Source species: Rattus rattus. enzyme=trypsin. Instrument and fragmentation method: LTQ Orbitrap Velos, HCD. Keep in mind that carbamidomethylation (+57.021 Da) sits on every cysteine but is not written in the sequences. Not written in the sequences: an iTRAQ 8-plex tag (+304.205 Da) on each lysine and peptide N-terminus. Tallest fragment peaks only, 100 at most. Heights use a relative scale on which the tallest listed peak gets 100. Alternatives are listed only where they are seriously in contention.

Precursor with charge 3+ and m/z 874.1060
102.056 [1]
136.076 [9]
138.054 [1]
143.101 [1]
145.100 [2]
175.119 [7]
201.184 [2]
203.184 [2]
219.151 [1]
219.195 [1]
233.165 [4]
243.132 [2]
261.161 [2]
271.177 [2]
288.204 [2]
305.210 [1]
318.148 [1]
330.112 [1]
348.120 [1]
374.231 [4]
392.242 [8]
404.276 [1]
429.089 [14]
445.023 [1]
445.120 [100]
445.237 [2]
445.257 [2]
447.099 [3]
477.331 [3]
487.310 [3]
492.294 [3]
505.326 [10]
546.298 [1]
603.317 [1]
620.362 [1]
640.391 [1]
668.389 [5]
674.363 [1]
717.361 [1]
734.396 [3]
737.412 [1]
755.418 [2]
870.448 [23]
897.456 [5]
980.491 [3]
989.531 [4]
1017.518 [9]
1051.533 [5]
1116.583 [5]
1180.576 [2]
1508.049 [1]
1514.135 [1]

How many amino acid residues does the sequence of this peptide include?
Number of residues: 19.

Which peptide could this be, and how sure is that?
SIYSDFVFLEAM[Oxidation]YNQGFIR, probability 99%

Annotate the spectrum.
102.06 = imm(E) | 136.08 = imm(Y) | 175.12 = y1 | 271.18 = y2-NH3 | 288.20 = y2 | 305.21 = whole tag | 330.11 = internal EAM[Oxidation]-H2O | 348.12 = internal EAM[Oxidation] | 392.24 = b1 | 477.33 = a2 | 487.31 = b2-H2O | 492.29 = y4 | 505.33 = b2 | 603.32 = y5-NH3 | 620.36 = y5 | 640.39 = a3 | 668.39 = b3 | 717.36 = y6-NH3 | 734.40 = y6 | 737.41 = b4-H2O | 755.42 = b4 | 870.45 = b5 | 897.46 = y7 | 980.49 = y8-CH4SO | 989.53 = a6 | 1017.52 = b6 | 1051.53 = y9-CH4SO | 1116.58 = b7 | 1180.58 = y10-CH4SO